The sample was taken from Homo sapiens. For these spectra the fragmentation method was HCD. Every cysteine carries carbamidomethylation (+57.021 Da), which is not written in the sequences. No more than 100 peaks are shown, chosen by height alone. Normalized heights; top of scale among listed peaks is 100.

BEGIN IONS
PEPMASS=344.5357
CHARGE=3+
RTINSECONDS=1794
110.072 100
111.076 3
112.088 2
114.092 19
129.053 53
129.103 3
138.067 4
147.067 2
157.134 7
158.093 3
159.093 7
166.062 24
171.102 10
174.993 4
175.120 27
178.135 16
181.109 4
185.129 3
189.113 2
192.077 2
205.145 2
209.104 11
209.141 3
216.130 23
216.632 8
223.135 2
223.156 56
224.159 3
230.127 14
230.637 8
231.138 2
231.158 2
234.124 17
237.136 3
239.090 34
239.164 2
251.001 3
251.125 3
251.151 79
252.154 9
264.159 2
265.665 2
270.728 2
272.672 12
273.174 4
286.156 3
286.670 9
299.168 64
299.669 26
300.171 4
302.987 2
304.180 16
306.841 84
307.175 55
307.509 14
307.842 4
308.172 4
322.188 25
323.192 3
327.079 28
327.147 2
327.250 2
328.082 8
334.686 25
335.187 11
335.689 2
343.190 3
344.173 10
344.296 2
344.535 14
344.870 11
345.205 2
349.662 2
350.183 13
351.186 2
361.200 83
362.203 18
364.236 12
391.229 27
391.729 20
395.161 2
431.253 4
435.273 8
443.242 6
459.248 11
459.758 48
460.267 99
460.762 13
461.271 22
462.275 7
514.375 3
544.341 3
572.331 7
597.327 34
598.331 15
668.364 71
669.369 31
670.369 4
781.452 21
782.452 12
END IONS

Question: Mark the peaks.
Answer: y1 175.120; y2 361.200; y3 460.267; y3^2 230.637; y4 597.327; y4^2 299.168; y5 668.364; y5^2 334.686; y6 781.452; y6^2 391.229; y7^2 459.758; y7^3 306.841; b2 251.151; b3 364.236; b4 435.273; b5 572.331; b5^2 286.670; y1-17 158.093; y2-18 343.190; y3-17 443.242; a2 223.156; a5 544.341; p^3 344.535; int(LA-28) 157.134; int(AH-28) 181.109; int(LA) 185.129; int(AH) 209.104; int(HV-28) 209.141; int(HV) 237.136; int(VW) 286.156; int(AHV) 308.172; int(HLA) 322.188; int(HLAH) 459.248; Imm-H 110.072; Imm-R-17 112.088; Imm-W 159.093; Imm-H 13C 111.076; a2 13C 224.159; y3^2 13C 231.138; b2 13C 252.154; y4^2 13C 299.669; y4^2 13C2 300.171; y7^3 13C 307.175; y7^3 13C2 307.509; y7^3 13C3 307.842; int(HLA) 13C 323.192; y5^2 13C 335.187; y5^2 13C2 335.689; p^3 13C 344.870; p^3 13C2 345.205; y2 13C 362.203; y6^2 13C 391.729; y3 13C 461.271; y3 13C2 462.275; y4 13C 598.331; y5 13C 669.369; y5 13C2 670.369; y6 13C 782.452

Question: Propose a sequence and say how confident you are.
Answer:
- LHLAHVWR: very high, 99%